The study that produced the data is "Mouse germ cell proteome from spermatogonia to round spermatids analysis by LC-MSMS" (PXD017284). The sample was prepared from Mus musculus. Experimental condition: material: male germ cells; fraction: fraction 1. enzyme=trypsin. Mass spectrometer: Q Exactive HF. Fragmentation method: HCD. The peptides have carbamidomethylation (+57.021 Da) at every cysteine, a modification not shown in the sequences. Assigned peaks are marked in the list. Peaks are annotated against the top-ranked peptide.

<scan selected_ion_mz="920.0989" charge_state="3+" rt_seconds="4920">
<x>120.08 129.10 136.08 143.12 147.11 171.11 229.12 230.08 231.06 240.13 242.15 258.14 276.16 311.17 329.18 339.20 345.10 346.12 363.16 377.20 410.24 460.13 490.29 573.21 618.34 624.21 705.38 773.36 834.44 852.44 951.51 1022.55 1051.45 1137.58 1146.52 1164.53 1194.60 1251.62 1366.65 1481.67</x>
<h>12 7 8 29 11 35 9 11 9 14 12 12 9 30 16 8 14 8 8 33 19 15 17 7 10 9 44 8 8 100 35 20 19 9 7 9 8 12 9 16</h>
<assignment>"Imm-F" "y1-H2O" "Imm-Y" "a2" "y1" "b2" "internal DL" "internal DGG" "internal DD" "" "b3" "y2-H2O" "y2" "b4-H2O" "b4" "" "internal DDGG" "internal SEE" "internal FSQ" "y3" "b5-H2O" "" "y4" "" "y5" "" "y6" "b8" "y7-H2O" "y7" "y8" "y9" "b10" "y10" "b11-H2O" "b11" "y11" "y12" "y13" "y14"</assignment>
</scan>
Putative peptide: AVASVSEEYDLLDDGGDAVFSQLTEK (prob. 0.99)
Mods: none | Calculated monoisotopic mass: 2757.2869 Da | Explained intensity: 92% | Bond coverage: 20 of 25 | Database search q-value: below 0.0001 | Protein: 3'-5' RNA helicase YTHDC2 (Ythdc2, B2RR83) | Position in protein: 446-471 | Stretches of unproven order: A1-V2, V5-E8, Y9-D10